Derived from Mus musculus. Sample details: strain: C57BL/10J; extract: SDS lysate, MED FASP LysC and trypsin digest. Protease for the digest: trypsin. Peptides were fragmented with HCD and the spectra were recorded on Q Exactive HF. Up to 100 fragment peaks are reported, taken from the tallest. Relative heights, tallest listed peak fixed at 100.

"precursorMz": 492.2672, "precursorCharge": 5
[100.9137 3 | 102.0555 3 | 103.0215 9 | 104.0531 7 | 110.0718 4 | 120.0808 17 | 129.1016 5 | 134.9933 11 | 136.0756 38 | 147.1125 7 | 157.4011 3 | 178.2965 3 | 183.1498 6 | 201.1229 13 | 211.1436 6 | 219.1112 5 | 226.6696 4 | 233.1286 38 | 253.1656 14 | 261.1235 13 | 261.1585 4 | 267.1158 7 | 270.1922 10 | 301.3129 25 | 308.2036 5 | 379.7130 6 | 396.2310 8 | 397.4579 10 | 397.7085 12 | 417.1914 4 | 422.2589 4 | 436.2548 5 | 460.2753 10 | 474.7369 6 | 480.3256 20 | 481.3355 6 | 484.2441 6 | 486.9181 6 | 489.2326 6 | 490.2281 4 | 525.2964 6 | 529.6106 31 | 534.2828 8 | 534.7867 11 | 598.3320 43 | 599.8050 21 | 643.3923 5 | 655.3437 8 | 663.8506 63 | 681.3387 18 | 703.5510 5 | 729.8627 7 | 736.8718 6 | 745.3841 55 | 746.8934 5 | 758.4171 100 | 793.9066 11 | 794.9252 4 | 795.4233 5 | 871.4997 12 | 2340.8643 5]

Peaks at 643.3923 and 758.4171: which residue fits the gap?
Subtraction gives 115.0248, which matches the residue mass of aspartate (D) (115.0269).

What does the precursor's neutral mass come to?
Multiplying (m/z − 1.00728) by 5 gives a neutral mass of 2456.300 Da.

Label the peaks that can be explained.
758.4171 (b6); 663.8506 (y10^2); 745.3841 (y11^2); 598.3320 (y9^2); 233.1286 (PY-CO internal); 136.0756 (immonium Y); 529.6106 (y12^3); 480.3256 (b4); 681.3387 (b16^3); 120.0808 (immonium F); 253.1656 (b2-NH3); 261.1235 (PY internal); 871.4997 (b7); 793.9066 (y12^2); 270.1922 (b2); 460.2753 (y7^2); 655.3437 (y10-NH3^2); 104.0531 (immonium M); 147.1125 (y1); 489.2326 (PLYD internal); 183.1498 (PL-CO internal); 211.1436 (PL internal); 379.7130 (b6^2); 736.8718 (y11-NH3^2); 643.3923 (b5); 129.1016 (y1-H2O); 436.2548 (b7^2); 261.1585 (FL internal); 102.0555 (immonium E)

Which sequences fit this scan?
LRPLYDIPYMFEAREFLRK
Est. probability: 99%

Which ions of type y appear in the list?
y1, y7, y9, y10, y11 and y12.

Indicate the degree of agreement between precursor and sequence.
We calculate m/z 492.2680, so the error is -1.7 ppm.